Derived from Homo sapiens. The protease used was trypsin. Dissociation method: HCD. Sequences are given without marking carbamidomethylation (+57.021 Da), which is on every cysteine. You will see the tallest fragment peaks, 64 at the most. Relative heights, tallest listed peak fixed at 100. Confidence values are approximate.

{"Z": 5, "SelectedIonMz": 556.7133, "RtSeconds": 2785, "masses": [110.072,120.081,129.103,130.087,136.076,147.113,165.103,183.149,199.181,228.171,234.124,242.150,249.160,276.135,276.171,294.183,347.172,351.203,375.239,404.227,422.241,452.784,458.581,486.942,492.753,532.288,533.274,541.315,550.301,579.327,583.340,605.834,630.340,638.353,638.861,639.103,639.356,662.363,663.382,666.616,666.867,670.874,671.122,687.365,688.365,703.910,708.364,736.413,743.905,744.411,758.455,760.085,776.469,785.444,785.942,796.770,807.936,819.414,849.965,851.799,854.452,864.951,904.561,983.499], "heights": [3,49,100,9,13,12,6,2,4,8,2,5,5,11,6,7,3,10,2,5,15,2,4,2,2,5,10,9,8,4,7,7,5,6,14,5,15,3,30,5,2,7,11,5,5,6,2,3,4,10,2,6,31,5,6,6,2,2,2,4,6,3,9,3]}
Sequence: VKFQAKLEHEYIQNFKILQAGFK - 99%
Calculated mass: 2778.5221 Da
Mass error: +2.9 ppm
Bond coverage: 16 of 22
Protein match: Microtubule-associated protein RP/EB family member 1 (MAPRE1, Q15691)
Residues whose order the peaks leave open: V1-K2, Q4-H9
Assigned peaks:
110.072 imm. H
120.081 imm. F
129.103 y1-H2O
130.087 y1-NH3
136.076 imm. Y
147.113 y1
228.171 b2
242.150 int IQ
276.135 int FQ
276.171 y2-H2O
294.183 y2
347.172 int FQA
351.203 y3
375.239 b3
404.227 b10³⁺
422.241 y4
452.784 y8²⁺
458.581 b11³⁺
533.274 y5-NH3
541.315 b9²⁺
550.301 y5
583.340 y10²⁺
605.834 b10²⁺
638.861 y11-NH3²⁺
663.382 y6
687.365 b11²⁺
703.910 y12²⁺
743.905 b12²⁺
776.469 y7
785.444 y13²⁺
785.942 y13²⁺ iso1
807.936 b13²⁺
849.965 y14²⁺
864.951 b14²⁺
904.561 y8